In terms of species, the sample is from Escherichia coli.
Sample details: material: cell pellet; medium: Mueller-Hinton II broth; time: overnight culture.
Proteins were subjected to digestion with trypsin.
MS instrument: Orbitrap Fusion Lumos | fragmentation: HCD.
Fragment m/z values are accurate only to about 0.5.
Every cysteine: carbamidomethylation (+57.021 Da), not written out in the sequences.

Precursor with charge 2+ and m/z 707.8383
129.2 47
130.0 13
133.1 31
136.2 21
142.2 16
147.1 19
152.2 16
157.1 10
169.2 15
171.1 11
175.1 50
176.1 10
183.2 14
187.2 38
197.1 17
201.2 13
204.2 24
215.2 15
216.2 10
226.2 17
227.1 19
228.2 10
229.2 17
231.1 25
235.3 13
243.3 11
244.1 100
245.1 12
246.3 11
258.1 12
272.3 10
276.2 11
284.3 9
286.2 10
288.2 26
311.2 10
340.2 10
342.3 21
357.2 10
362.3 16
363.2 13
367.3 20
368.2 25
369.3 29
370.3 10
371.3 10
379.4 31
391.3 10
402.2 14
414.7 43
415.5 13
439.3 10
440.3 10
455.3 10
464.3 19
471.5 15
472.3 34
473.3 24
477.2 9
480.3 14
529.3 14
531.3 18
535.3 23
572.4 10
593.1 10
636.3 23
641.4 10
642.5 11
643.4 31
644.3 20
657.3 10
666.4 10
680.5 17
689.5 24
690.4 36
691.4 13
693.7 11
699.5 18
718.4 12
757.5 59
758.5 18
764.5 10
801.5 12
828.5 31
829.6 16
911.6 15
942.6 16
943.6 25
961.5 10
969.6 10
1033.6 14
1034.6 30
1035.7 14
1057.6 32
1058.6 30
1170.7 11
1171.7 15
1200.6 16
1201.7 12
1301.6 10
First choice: ITSSDFQTATSEK
Confidence in the match: high
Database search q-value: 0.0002
Protein match: Type IV secretion protein Rhs (AU473_17200, A0AAN1AHL8)
Protein positions: 45-57
Measured neutral mass: 1413.662 Da
Stretches of unproven order: S3-D5, T10-S11
Annotated peaks: 129.2 y(1)-H2O | 187.2 a(2) | 1034.6 b(10)-H2O | 636.3 y(6) | 535.3 y(5) | 464.3 y(4) | 147.1 y(1) | 197.1 b(2)-H2O | 1200.6 y(11) | 215.2 b(2) | 911.6 y(8) | 1035.7 b(10)-H2O iso1 | 258.1 y(2)-H2O | 1201.7 y(11) iso1 | 276.2 y(2) | 764.5 y(7) | 1301.6 y(12) | 371.3 b(4)-H2O | 284.3 b(3)-H2O